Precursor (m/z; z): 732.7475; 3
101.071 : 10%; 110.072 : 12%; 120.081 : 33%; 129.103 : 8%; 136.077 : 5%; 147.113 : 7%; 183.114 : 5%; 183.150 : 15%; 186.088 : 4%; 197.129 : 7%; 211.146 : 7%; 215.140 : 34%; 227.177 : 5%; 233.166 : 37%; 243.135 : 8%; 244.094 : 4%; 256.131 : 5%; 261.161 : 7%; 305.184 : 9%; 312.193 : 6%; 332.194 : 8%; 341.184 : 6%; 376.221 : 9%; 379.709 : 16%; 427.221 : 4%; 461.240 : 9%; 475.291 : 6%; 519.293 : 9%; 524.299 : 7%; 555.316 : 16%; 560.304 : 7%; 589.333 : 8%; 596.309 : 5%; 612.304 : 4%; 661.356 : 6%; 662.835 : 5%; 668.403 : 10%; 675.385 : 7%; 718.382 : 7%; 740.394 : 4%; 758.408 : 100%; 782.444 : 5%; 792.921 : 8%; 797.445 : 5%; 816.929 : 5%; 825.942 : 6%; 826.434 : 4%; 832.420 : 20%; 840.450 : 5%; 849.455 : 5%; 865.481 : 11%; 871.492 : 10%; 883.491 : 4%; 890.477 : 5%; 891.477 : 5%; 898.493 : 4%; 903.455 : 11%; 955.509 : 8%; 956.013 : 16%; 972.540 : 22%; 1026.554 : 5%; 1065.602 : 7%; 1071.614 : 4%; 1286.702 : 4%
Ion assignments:
m/z 147.113: y1
m/z 332.194: y3
m/z 461.240: y4
m/z 560.304: y5
m/z 661.356: y6
m/z 758.408: y7
m/z 379.709: y7^2
m/z 871.492: y8
m/z 972.540: y9
m/z 1071.614: y10
m/z 1286.702: y13
m/z 243.135: b2
m/z 797.445: b8
m/z 129.103: y1-H2O
m/z 740.394: y7-H2O
m/z 955.509: y9-NH3
m/z 215.140: a2
m/z 312.193: a3
m/z 427.221: internal-PTVE
m/z 555.316: internal-PITTAA
m/z 612.304: internal-PTVEGQ
m/z 101.071: immonium Q
Peptide: EIPITTAALGGTVTIPTVEGQK
Estimated probability: 99%
Precursor mass error: +7.2 ppm
Intensity explained: 46%
Cleavages seen: 12 of 21
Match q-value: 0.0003
Organism: Saccharomyces cerevisiae
Measured neutral mass: 2195.221 Da
Residues the ladder does not order: E1-I2, P3-A8, G10-T12, G20-Q21

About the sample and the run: The sample was sourced from Saccharomyces cerevisiae. Sample details: material: mitochondria; genotype: wild type; method: Orbitrap Exploris 480, DDA positive mode. Proteins were proteolysed with trypsin. Precursor fragmentation: HCD.